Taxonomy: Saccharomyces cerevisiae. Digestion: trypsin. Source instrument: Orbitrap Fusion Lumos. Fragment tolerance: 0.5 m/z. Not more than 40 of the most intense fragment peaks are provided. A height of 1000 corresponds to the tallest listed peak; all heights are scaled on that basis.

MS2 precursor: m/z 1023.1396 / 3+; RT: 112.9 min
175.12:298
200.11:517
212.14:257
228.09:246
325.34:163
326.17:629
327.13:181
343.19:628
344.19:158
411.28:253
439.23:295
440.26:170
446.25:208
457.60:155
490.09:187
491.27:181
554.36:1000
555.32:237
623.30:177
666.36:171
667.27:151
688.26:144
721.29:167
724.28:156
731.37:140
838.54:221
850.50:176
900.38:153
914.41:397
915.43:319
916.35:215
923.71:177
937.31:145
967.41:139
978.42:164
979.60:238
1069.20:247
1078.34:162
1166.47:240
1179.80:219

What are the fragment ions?
y1	175.12
y3	343.19
y5	554.36
y6	721.29
y10	1166.47
b2	228.09
b4	439.23
b6	666.36
y3-NH3	326.17
y6-H3PO4	623.30
y7-H3PO4	724.28
y9-H3PO4	967.41
y19-H3PO4++	979.60
a2	200.11
y5 13C	555.32

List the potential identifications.
NLPNNISTTGGNTFGGLNETENTS[Phospho]PNPAR
Certainty: almost certain, 98%

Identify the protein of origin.
Endosomal/prevacuolar sodium/hydrogen exchanger (NHX1, Q04121), residues 546 to 574.

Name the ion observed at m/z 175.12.
The ion observed at m/z 175.12 is y1. It represents the last residue (R), charge 1+.